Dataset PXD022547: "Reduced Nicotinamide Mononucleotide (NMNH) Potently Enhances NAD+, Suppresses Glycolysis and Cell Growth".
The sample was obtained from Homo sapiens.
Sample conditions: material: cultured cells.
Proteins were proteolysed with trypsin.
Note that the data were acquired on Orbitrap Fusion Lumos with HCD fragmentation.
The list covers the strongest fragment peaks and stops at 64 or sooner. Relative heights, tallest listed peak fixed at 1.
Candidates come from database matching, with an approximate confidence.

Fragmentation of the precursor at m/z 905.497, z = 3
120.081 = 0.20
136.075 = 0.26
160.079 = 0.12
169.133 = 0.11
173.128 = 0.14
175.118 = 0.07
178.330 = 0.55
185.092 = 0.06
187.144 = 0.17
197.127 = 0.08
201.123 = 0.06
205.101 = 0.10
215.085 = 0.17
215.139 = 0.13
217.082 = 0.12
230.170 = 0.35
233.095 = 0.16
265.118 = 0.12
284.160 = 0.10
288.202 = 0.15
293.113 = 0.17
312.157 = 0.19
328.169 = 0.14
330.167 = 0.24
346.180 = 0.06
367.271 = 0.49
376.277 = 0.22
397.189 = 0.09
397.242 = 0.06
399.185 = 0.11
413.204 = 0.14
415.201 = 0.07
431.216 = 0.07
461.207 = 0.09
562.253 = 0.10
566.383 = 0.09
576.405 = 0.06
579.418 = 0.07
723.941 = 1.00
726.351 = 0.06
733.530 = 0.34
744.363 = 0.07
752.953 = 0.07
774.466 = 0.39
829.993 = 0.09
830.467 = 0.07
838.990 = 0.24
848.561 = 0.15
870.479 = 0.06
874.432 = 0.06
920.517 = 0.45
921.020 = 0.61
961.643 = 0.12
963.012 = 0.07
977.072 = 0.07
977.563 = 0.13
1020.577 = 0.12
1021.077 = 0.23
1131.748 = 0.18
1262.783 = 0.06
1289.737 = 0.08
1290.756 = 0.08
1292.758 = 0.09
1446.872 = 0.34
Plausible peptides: {"MTLDTLSIYETPSMGLLDK(+229.16)K(+229.16)": "very high, 99%"}
Modified residues: a TMT 6/10/11-plex tag on K19 and a TMT 6/10/11-plex tag on K20
Molecular formula: C115[13C]8H206N24[15N]2O37S2
Monoisotopic mass: 2713.4688 Da
Explained intensity: 76%
Backbone bonds with an ion: 16 of 19
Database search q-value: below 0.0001
Protein match: Eukaryotic translation initiation factor 3 subunit B (EIF3B, P55884)
Protein positions: 441-460
Protein's organism: Homo sapiens
Fragment assignments: 136.075 (Y immonium) | 173.128 (int LS-CO) | 185.092 (int PS) | 187.144 (int TL-CO) | 197.127 (int TL-H2O) | 201.123 (int LS) | 205.101 (a2) | 215.085 (b2-H2O) | 215.139 (int TL) | 217.082 (int DT) | 230.170 (intact tag) | 233.095 (b2) | 265.118 (int YE-CO) | 293.113 (int YE) | 312.157 (int TLD-H2O) | 328.169 (b3-H2O) | 330.167 (int TLD) | 346.180 (b3) | 367.271 (y2^2+) | 376.277 (y1) | 431.216 (int TLDT) | 461.207 (b4) | 562.253 (b5) | 566.383 (y6^2+) | 723.941 (y9^2+) | 733.530 (y2) | 744.363 (b7-H2O) | 774.466 (y10^2+) | 829.993 (y11-H2O^2+) | 830.467 (y11-NH3^2+) | 838.990 (y11^2+) | 848.561 (y3) | 920.517 (y12^2+) | 921.020 (y12^2+ isotope) | 961.643 (y4) | 977.072 (y13^2+) | 1020.577 (y14^2+) | 1021.077 (y14^2+ isotope) | 1131.748 (y6) | 1262.783 (y7) | 1446.872 (y9)